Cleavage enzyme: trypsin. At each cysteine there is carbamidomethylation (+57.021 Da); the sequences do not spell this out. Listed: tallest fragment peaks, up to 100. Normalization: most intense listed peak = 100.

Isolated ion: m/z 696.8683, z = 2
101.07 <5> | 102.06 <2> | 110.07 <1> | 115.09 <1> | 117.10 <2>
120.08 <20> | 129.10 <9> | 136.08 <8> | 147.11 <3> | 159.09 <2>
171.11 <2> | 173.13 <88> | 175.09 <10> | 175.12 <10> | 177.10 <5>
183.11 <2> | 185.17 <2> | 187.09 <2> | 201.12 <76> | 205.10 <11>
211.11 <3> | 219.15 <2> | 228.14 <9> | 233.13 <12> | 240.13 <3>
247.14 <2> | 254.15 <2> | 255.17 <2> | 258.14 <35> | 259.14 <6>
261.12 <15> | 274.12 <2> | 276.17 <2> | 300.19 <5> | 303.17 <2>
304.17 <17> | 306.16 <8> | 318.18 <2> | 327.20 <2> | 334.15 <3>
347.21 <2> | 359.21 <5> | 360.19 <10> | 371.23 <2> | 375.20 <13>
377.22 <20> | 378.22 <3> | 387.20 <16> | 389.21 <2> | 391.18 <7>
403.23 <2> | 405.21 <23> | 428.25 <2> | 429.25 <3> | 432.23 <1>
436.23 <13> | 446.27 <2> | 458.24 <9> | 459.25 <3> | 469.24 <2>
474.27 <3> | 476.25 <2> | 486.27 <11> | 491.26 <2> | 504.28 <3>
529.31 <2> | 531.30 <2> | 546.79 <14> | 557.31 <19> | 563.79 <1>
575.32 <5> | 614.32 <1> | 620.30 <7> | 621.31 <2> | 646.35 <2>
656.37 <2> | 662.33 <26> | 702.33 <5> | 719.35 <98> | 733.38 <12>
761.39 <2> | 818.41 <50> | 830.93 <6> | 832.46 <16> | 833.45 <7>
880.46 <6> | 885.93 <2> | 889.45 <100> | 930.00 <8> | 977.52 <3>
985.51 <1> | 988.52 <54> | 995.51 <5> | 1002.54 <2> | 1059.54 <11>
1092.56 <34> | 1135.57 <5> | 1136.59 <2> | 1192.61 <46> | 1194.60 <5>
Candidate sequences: {"TVGFVAVGPEGGFR": "99%"}
Chemical formula: C64H97N17O18
Matched intensity: 71%
Order not fixed by the main ion series: T1-V2, P9-E10, G11-F13
Annotated peaks:
889.45	y9
719.35	y7
173.13	a2
201.12	b2
988.52	y10
818.41	y8
1192.61	y12
258.14	b3
662.33	y6
405.21	b4
377.22	a4
120.08	imm F
557.31	b6-H2O
304.17	internal VGF
387.20	b4-H2O
375.20	internal GFVA
436.23	y4
486.27	b5-H2O
205.10	internal GF
175.12	y1
228.14	internal AVG
575.32	b6
177.10	internal GF-CO
702.33	y7-NH3
504.28	b5
240.13	b3-H2O
171.11	internal VA
327.20	internal VAVG
247.14	internal FV
102.06	imm E
403.23	internal VGFV
254.15	internal VGP
219.15	internal FV-CO
318.18	internal FVA
183.11	b2-H2O
Probable second peptide in the scan: SLVPYVIEQTSR, charge 2, m/z 696.38; its peaks: b3 300.19, y4 491.26, y5 620.30, y6 733.38, y7 832.46, y8 995.51, y9 1092.56